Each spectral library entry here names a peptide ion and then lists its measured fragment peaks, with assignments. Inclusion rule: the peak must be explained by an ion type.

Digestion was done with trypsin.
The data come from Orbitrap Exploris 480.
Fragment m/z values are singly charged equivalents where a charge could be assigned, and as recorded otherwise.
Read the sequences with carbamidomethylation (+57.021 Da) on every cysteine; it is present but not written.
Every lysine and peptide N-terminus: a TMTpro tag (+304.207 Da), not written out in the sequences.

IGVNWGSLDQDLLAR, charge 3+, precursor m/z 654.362
[158.092,33] (y_1-NH3+);
[159.091,999] (W immonium);
[173.128,107] (internal-SL-CO);
[175.119,226] (y_1+);
[199.180,29] (internal-LL-CO);
[201.123,57] (internal-SL);
[227.175,27] (internal-LL);
[229.118,34] (internal-LD);
[229.129,50] (y_2-NH3+);
[244.092,55] (internal-DQ);
[244.107,35] (internal-WG);
[246.155,168] (y_2+);
[305.214,411] (cleaved tag);
[359.119,55] (internal-DQD);
[359.239,120] (y_3+);
[390.303,94] (a_1+);
[418.297,325] (b_1+);
[472.202,34] (internal-LDQD);
[472.323,324] (y_4+);
[475.319,481] (b_2+);
[546.392,94] (a_3+);
[574.387,432] (b_3+);
[587.350,192] (y_5+);
[660.433,108] (a_4+);
[688.430,831] (b_4+);
[698.385,124] (y_6-NH3+);
[715.408,370] (y_6+);
[830.434,533] (y_7+);
[943.518,108] (y_8+);
[1000.550,127] (b_7-H2O+);
[1030.550,277] (y_9+);
[1069.557,66] (y_10-H2O+);
[1087.570,432] (y_10+)
Posterior probability: 99%

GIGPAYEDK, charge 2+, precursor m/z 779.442
[305.214,380] (cleaved tag);
[362.235,427] (b_1+);
[447.324,185] (a_2+);
[451.319,428] (y_1+);
[475.318,338] (b_2+);
[532.340,234] (b_3+);
[566.346,178] (y_2+);
[672.434,41] (a_5+);
[695.389,106] (y_3+);
[700.430,186] (b_5+);
[835.500,54] (a_6+);
[858.450,166] (y_4+);
[863.492,103] (b_6+);
[992.533,116] (b_7+);
[1026.543,169] (y_6+);
[1083.559,329] (y_7+);
[1107.561,246] (b_8+);
[1196.643,36] (y_8+);
[1557.874,999] (p+)
Posterior probability: 99%

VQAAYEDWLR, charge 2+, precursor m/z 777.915
[136.075,372] (Y immonium);
[159.091,230] (W immonium);
[175.118,640] (y_1+);
[305.214,191] (cleaved tag);
[376.287,187] (a_1+);
[404.282,349] (b_1+);
[474.281,999] (y_3+);
[532.338,98] (b_2+);
[589.308,105] (y_4+);
[603.378,60] (b_3+);
[674.415,278] (b_4+);
[1081.545,380] (b_7+)
Posterior probability: 99%

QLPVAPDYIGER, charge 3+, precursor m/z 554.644
[136.075,65] (Y immonium);
[169.133,125] (internal-PV-CO);
[175.119,198] (y_1+);
[197.128,89] (internal-PV);
[213.086,148] (internal-PD);
[305.214,33] (cleaved tag);
[361.182,82] (y_3+);
[376.149,97] (internal-PDY);
[433.272,595] (b_1+);
[489.233,28] (internal-PDYI);
[518.360,80] (a_2+);
[546.356,999] (b_2+);
[637.329,289] (y_5+);
[742.478,91] (b_4+);
[752.356,221] (y_6+);
[813.512,33] (b_5+);
[849.406,393] (y_7+);
[920.445,87] (y_8+)
Posterior probability: 99%